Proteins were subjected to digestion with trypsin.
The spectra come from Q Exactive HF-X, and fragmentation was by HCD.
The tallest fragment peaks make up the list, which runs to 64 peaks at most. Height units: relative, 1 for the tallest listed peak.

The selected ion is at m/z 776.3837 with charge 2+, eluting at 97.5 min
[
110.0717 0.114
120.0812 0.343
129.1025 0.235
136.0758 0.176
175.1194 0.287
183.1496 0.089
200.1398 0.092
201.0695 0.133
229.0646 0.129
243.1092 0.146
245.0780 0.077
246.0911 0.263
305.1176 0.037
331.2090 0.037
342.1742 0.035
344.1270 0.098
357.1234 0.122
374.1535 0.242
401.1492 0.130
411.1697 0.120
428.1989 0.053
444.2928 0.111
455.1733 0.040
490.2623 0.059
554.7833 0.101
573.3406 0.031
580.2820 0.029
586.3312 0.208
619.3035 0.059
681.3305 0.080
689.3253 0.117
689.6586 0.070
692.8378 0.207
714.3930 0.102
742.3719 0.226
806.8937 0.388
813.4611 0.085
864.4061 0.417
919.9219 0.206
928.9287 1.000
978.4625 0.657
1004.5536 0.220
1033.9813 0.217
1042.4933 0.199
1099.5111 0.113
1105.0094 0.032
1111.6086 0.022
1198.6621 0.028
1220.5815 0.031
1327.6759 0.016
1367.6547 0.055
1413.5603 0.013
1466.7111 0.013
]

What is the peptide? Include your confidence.
1. [Gln->pyro-Glu]-QTMGFPLLTYQNR [almost certain]

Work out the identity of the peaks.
{"immonium F": 120.0812, "immonium Y": 136.0758, "y1": 175.1194, "b3": 344.1270, "b4": 401.1492, "y4": 580.2820, "y5": 681.3305, "y8": 1004.5536}

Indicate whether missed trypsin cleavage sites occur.
Zero missed sites.

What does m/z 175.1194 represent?
Peak at m/z 175.1194, assigned y1: the last residue (R), charge 1+.

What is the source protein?
DNA-directed RNA polymerase I subunit RPA2 (Polr1b, P70700), residues 694 to 706.

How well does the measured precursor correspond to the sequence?
That is an error of -1.5 ppm, since the calculated m/z is 776.3849.